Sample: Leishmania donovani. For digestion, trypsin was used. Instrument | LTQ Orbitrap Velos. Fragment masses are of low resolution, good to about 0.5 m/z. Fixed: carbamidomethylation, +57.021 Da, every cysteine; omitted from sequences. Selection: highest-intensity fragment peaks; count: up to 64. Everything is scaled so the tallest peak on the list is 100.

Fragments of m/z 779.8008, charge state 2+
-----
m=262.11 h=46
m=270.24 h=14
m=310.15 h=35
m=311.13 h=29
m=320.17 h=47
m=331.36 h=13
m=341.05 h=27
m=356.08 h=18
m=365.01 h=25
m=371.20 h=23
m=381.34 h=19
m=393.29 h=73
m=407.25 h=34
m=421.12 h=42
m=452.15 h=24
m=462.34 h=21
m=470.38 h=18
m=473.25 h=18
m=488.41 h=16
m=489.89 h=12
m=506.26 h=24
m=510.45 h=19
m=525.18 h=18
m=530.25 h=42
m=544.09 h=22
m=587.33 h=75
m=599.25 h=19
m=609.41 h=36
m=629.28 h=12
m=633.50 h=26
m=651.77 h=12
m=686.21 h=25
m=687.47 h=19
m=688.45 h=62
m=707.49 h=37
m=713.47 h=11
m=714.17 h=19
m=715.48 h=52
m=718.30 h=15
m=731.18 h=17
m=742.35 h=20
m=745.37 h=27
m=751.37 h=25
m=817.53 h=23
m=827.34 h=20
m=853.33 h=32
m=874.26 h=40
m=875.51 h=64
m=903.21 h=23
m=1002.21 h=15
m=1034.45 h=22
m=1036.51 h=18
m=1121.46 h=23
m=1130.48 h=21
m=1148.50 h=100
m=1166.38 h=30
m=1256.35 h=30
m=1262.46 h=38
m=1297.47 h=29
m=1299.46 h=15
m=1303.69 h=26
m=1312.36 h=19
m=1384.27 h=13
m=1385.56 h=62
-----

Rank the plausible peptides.
SCYNCGETGHMSR, probability 99%

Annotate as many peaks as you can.
y2+ at 262.11 | y3+ at 393.29 | y4+ at 530.25 | y5+ at 587.33 | y6+ at 688.45 | y7+ at 817.53 | y8+ at 874.26 | y9+ at 1034.45 | y10+ at 1148.50 | b4+ at 525.18 | b6+ at 742.35 | b10+ at 1166.38 | b11+ at 1297.47 | y10-H2O+ at 1130.48 | b7-H2O+ at 853.33

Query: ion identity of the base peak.
The ion y10+ gives the peak at m/z 1148.50; it corresponds to the last 10 residues (NCGETGHMSR), charge 1+.

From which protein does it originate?
Universal minicircle sequence binding protein (LdCL_360022400, A0A3Q8IK17), residues 87 to 99; it is shared, with other genes numbering 4.

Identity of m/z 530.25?
m/z 530.25 is assigned as y4+, that is, the last 4 residues (HMSR), charge 1+.

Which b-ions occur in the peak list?
b4, b6, b10 and b11.